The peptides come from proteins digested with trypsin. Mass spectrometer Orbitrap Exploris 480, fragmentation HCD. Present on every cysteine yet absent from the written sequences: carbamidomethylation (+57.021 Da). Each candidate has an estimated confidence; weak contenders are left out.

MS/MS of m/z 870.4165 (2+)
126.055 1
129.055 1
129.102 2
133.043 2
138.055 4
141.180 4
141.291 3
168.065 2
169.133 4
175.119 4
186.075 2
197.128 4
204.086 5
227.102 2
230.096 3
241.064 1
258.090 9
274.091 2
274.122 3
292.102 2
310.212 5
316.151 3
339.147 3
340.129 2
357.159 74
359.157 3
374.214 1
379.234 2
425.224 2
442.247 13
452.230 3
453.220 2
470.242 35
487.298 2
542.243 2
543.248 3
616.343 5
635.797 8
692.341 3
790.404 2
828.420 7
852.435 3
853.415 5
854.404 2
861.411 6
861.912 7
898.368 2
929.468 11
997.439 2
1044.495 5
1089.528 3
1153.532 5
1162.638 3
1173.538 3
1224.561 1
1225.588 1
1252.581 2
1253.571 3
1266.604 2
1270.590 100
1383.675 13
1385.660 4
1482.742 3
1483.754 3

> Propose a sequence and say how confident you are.
1) CPVLPEDTPDELAQR (confidence 0.99)

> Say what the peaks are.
{"y1": 175.119, "y3": 374.214, "y4": 487.298, "y5": 616.343, "y7": 828.420, "y8": 929.468, "y9": 1044.495, "y10": 1173.538, "y11": 1270.590, "y11++": 635.797, "y12": 1383.675, "y12++": 692.341, "y13": 1482.742, "y14++": 790.404, "b2": 258.090, "b3": 357.159, "b4": 470.242, "y11-H2O": 1252.581, "y11-NH3": 1253.571, "b3-H2O": 339.147, "b4-H2O": 452.230, "a1": 133.043, "a2": 230.096, "a4": 442.247, "precursor-H2O++": 861.411, "int PV-CO": 169.133, "int PV": 197.128, "int PE": 227.102, "int PVL": 310.212, "precursor-H2O++ isotope": 861.912, "y13 isotope": 1483.754}

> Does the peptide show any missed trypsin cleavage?
No.

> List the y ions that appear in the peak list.
y1, y3, y4, y5, y7, y8, y9, y10, y11, y12, y13 and y14.